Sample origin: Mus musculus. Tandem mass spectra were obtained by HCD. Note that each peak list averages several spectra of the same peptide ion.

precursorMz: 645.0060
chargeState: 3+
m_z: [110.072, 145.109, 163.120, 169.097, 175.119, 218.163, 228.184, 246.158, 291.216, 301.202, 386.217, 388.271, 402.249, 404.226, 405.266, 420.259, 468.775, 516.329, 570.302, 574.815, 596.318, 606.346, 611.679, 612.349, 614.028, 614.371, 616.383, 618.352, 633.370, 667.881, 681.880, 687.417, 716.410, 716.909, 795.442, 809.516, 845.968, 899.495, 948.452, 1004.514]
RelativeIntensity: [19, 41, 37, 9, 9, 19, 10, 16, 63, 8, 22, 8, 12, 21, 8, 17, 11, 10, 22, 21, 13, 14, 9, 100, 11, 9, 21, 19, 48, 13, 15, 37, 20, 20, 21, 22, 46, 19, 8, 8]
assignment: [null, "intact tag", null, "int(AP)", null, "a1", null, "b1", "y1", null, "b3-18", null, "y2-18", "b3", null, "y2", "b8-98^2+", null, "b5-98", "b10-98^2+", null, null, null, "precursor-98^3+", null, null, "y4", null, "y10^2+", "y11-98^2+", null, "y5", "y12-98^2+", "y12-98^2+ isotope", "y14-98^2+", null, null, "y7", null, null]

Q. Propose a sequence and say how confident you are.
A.
* [iTRAQ4plex]-TASPS[Phospho]PLRPDAPVEK[iTRAQ4plex]	secure, 98%

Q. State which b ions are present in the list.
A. b1 and b3.

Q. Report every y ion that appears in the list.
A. y1, y2, y4, y5, y7 and y10.

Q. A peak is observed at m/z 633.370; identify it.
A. You are looking at y10^2+ at m/z 633.370, which corresponds to the last 10 residues (PLRPDAPVEK), charge 2+.